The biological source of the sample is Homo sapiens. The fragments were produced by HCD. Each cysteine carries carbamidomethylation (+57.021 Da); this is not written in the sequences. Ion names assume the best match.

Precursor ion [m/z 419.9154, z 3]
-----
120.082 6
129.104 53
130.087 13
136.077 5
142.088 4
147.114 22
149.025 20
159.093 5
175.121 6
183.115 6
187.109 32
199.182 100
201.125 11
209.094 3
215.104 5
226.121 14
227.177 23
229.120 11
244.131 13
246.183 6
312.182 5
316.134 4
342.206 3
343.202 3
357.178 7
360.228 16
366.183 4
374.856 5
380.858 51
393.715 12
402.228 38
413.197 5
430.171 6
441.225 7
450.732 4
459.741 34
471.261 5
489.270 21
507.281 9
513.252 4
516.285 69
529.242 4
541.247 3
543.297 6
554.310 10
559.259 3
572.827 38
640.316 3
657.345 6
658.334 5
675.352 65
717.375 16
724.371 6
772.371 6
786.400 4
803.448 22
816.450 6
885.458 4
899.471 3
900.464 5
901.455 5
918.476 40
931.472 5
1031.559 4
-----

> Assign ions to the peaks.
147.114,y1
246.183,y2
360.228,y3
489.270,y4
675.352,y5
803.448,y6
402.228,y6²⁺
918.476,y7
459.741,y7²⁺
1031.559,y8
516.285,y8²⁺
572.827,y9²⁺
227.177,b2
129.104,y1-H2O
130.087,y1-NH3
343.202,y3-NH3
471.261,y4-H2O
657.345,y5-H2O
393.715,y6-NH3²⁺
900.464,y7-H2O
901.455,y7-NH3
450.732,y7-H2O²⁺
507.281,y8-H2O²⁺
199.182,a2
201.125,int. LD-CO
229.120,int. LD
244.131,int. DK
316.134,int. WE
342.206,int. LLD
529.242,int. WENV
543.297,int. LDKW
559.259,int. DKWE
159.093,immonium W

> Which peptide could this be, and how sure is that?
LLLDKWENVK - very high, 99%

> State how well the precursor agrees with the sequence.
Theoretical m/z = 419.9116, thus error = +9.1 ppm.

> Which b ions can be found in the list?
b2.

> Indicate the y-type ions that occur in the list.
y1, y2, y3, y4, y5, y6, y7, y8 and y9.